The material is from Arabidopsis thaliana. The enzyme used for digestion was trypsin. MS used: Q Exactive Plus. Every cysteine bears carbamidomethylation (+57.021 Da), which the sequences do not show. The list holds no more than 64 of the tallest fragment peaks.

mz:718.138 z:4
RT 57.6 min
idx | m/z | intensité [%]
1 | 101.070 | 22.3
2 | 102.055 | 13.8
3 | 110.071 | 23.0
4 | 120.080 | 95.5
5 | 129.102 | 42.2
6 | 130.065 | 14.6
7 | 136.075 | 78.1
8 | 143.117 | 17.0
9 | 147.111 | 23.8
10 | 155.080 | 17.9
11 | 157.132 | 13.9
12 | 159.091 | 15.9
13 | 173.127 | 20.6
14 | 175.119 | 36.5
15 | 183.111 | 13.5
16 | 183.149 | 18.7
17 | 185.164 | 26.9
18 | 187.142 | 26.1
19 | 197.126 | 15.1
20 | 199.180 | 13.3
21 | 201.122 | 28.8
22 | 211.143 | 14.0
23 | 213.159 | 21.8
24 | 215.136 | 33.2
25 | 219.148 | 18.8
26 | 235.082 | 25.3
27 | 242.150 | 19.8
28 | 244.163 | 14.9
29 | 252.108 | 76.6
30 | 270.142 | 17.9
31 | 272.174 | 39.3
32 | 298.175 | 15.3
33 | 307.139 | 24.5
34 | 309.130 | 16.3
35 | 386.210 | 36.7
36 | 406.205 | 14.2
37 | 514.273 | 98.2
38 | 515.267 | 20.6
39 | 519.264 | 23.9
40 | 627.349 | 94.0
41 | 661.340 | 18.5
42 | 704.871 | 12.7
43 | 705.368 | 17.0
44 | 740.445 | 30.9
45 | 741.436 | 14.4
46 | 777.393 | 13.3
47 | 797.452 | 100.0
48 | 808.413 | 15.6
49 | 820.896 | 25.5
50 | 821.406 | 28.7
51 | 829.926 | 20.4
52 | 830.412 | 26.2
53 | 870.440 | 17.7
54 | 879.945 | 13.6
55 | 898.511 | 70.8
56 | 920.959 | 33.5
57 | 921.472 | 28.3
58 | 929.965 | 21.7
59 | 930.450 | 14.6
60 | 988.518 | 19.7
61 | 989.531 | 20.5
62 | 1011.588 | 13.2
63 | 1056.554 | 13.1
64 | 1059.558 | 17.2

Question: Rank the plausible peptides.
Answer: NHGPIPIVDHLQSYSVTLTGLIQNPR
Assignment confidence: 99%

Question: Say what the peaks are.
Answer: y1 175.119, y2 272.174, y3 386.210, y4 514.273, y5 627.349, y6 740.445, y7 797.452, y8 898.511, y9 1011.588, b2 252.108, b3 309.130, b5 519.264, b13^2+ 704.871, b15^2+ 829.926, b17^2+ 929.965, b2-NH3 235.082, b14-H2O^2+ 777.393, b15-NH3^2+ 821.406, b16-H2O^2+ 870.440, b17-H2O^2+ 920.959, b17-NH3^2+ 921.472, b20-H2O^2+ 1056.554, int(GP) 155.080, int(VT-CO) 173.127, int(VT-H2O) 183.111, int(PI-CO) 183.149, int(IV-CO) 185.164, int(TL-CO) 187.142, int(TL-H2O) 197.126, int(VT) 201.122, int(PI) 211.143, int(IV) 213.159, int(TL) 215.136, int(LQ) 242.150, Imm-Q 101.070, Imm-H 110.071, Imm-Y 136.075, b13^2+ isotope 705.368

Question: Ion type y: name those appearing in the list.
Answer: y1, y2, y3, y4, y5, y6, y7, y8 and y9.

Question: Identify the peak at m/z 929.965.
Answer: You are looking at b17^2+ at m/z 929.965, which corresponds to the first 17 residues (NHGPIPIVDHLQSYSVT), charge 2+.

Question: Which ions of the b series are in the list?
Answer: b2, b3, b5, b13, b15 and b17.